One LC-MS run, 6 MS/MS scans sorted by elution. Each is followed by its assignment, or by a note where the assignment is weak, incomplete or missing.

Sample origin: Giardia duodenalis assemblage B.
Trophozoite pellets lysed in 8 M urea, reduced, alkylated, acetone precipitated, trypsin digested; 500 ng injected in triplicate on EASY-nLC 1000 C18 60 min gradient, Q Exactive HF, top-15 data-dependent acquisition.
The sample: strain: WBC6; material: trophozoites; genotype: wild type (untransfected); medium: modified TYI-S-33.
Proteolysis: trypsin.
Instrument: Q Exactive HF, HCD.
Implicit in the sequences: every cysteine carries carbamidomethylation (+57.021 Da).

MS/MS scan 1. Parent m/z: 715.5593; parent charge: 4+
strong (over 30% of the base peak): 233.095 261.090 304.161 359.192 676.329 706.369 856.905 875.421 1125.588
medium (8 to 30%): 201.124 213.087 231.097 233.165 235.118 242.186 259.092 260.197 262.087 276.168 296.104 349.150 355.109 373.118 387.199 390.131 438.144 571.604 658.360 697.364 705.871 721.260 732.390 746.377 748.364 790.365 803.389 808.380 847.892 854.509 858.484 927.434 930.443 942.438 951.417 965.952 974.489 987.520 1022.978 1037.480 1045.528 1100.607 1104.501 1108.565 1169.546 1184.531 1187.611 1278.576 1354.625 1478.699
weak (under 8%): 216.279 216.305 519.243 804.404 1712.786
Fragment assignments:
- y3, 359.192
- y6, 676.329
- y7, 790.365
- y8, 927.434
- y11, 1278.576
- y13, 1478.699
- y14(2+), 808.380
- y15, 1712.786
- y15(2+), 856.905
- y15(3+), 571.604
- y16(2+), 930.443
- y17(2+), 965.952
- y18(2+), 1022.978
- y19(2+), 1104.501
- y20(2+), 1184.531
- b2, 261.090
- b3, 390.131
- y15-H2O(2+), 847.892
- a2, 233.095
- internal YNA, 349.150
- internal CYN, 438.144
Sequences that fit:
#1 MEETCYNAFPHTVTSYHNPGYPDK at M+1 0.99

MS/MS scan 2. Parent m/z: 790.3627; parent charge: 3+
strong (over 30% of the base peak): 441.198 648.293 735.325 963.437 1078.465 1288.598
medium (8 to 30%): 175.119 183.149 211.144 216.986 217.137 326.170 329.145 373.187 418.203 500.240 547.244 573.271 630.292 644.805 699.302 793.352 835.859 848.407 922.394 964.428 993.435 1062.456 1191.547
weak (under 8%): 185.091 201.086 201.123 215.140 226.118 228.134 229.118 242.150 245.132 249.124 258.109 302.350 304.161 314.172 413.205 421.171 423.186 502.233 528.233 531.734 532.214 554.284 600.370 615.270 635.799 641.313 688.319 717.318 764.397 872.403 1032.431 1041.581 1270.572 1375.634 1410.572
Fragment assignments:
- y1, 175.119
- y2, 304.161
- y3, 418.203
- y4, 547.244
- y5, 648.293
- y6, 735.325
- y7, 848.407
- y8, 963.437
- y9, 1078.465
- y10, 1191.547
- y11, 1288.598
- y11(2+), 644.805
- y12, 1375.634
- y12(2+), 688.319
- b2, 245.132
- b3, 373.187
- b4, 502.233
- b5, 573.271
- b6, 630.292
- b7, 793.352
- b8, 922.394
- b9, 993.435
- y6-H2O, 717.318
- y11-H2O(2+), 635.799
- a2, 217.137
- internal PL-CO, 183.149
- internal SP, 185.091
- internal EA, 201.086
- internal LS, 201.123
- internal PL, 211.144
- internal LD, 229.118
- internal LQ, 242.150
- internal QE, 258.109
- internal PLD, 326.170
- internal QEA, 329.145
- internal SPLD, 413.205
- internal EAGY, 421.171
- internal PLDD, 441.198
- internal PLDDL, 554.284
- internal PLDDLS, 641.313
Sequences that fit:
#1 MLQEAGYEASPLDDLSTENER at M+1 0.99

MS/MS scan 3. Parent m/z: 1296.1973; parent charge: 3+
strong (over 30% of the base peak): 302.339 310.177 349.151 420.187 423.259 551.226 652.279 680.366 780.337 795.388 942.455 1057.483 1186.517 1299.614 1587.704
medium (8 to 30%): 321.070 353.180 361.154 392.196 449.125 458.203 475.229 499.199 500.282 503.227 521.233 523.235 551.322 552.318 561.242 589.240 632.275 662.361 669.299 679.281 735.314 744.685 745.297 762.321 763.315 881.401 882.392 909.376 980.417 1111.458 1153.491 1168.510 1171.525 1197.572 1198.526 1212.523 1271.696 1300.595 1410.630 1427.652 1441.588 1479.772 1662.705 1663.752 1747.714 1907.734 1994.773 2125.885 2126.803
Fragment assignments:
- y2, 310.177
- y3, 423.259
- y4, 551.322
- y5, 680.366
- y6, 795.388
- y7, 942.455
- y8, 1057.483
- y9, 1186.517
- y10, 1299.614
- y11, 1427.652
- y12, 1587.704
- y13, 1747.714
- y14, 1907.734
- y15, 1994.773
- b3, 349.151
- b4, 420.187
- b5, 551.226
- b6, 679.281
- b7, 780.337
- b10, 1171.525
- y5-H2O, 662.361
- y9-H2O, 1168.510
- y11-NH3, 1410.630
- b7-H2O, 762.321
- b7-NH3, 763.315
- b10-H2O, 1153.491
- a5, 523.235
- internal CC, 321.070
- internal MQT, 361.154
- internal PFF, 392.196
- internal CCQ, 449.125
- internal MQTP, 458.203
- internal PFFME, 652.279
Sequences that fit:
#1 GYQAMQTPFFMEQEAMSCCCQLEDFDEQLYK at M+2 0.98

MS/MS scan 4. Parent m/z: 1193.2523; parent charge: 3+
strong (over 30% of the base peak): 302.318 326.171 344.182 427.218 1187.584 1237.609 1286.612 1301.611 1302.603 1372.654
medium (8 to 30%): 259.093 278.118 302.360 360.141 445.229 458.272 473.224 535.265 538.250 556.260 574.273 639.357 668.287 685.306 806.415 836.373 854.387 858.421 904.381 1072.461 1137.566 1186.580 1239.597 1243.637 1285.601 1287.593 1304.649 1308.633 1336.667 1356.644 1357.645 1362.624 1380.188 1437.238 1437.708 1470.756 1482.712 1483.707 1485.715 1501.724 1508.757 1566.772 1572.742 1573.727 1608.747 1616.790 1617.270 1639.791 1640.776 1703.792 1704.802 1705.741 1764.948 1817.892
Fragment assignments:
- y4, 535.265
- y7, 806.415
- y14, 1573.727
- y15, 1704.802
- y16, 1817.892
- y20(2+), 1137.566
- y22(2+), 1243.637
- y24(2+), 1336.667
- y25(2+), 1380.188
- y26(2+), 1437.238
- y27(2+), 1501.724
- y29(2+), 1616.790
- b3, 344.182
- b4, 445.229
- b5, 574.273
- b8, 904.381
- b12, 1302.603
- y15-CH4SO, 1640.776
- b3-H2O, 326.171
- b4-H2O, 427.218
- b5-H2O, 556.260
- b6-H2O, 685.306
- b10-H2O, 1072.461
- b12-NH3, 1285.601
- precursor-H2O(3+), 1186.580
- internal EE, 259.093
- internal TEE, 360.141
- internal ELTE, 473.224
- b12-NH3 M+1, 1286.612
Sequences that fit:
#1 TELTEENSGEIVTLELIMSLAPN(+0.98)HM(+15.99)SAICTVR at M+2 0.85

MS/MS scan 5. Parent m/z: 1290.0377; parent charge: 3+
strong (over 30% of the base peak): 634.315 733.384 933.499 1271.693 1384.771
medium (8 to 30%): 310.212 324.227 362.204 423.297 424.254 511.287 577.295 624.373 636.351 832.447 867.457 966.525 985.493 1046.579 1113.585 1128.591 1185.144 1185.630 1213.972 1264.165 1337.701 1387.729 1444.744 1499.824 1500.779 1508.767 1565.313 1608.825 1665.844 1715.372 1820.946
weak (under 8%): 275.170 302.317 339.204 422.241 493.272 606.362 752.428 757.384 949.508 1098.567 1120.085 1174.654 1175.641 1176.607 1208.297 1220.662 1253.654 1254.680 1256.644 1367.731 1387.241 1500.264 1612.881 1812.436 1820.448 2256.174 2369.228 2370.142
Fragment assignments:
- y3, 275.170
- y4, 362.204
- y6, 577.295
- y7, 634.315
- y8, 733.384
- y9, 832.447
- y10, 933.499
- y11, 1046.579
- y12, 1174.654
- y13, 1271.693
- y13(2+), 636.351
- y14, 1384.771
- y15, 1499.824
- y16, 1612.881
- y22, 2256.174
- y22(2+), 1128.591
- y23, 2369.228
- y23(2+), 1185.144
- y24(2+), 1220.662
- y25(2+), 1264.165
- y26(2+), 1337.701
- y27(2+), 1387.241
- y28(2+), 1444.744
- y29(2+), 1508.767
- y30(2+), 1565.313
- y31(2+), 1608.825
- y32(2+), 1665.844
- y33(2+), 1715.372
- y35(2+), 1820.448
- y35(3+), 1213.972
- b3, 324.227
- y13-NH3, 1254.680
- y14-NH3, 1367.731
- y22-NH3(2+), 1120.085
- y23-NH3(2+), 1176.607
- y29-NH3(2+), 1500.264
- b22-NH3(2+), 1175.641
- internal PIV, 310.212
- internal LPQ, 339.204
- internal IPIV, 423.297
- internal PIVN, 424.254
- internal PIVNS, 511.287
- internal PIVNSL, 624.373
- y35(2+) M+1, 1820.946
Sequences that fit:
#1 LIPIVNSLQDVFSAIGQDKTNIDLPQITVVGSQSAGK at M+2 0.98

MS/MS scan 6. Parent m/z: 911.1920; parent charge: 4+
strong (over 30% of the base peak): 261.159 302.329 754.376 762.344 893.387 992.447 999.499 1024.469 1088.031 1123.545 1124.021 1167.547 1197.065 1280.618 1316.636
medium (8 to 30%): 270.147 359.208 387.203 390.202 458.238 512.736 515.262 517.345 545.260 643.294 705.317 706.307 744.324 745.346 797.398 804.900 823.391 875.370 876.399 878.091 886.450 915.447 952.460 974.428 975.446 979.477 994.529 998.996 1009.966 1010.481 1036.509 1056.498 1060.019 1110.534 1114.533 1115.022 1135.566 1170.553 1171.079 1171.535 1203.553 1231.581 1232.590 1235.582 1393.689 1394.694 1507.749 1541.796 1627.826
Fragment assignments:
- y4, 517.345
- y8, 979.477
- y9, 1110.534
- y10, 1167.547
- y11, 1280.618
- y14, 1627.826
- y16(2+), 952.460
- y17(2+), 1009.966
- y19(2+), 1088.031
- y20(2+), 1123.545
- y21(2+), 1197.065
- y22(2+), 1232.590
- b7, 705.317
- b8, 762.344
- b9, 893.387
- b10, 992.447
- y20-H2O(2+), 1114.533
- y20-NH3(2+), 1115.022
- b3-H2O, 270.147
- b8-H2O, 744.324
- b9-H2O, 875.370
- b10-H2O, 974.428
- internal FL, 261.159
- internal VGMV, 387.203
Sequences that fit:
#1 TSVCSAVGMVP(+15.99)AAFAGVDFESFLIGMSEMDKLTR at M+2 0.65
#2 TSVCSAVGM(+15.99)VPAAFAGVDFESFLIGMSEMDKLTR at M+2 0.25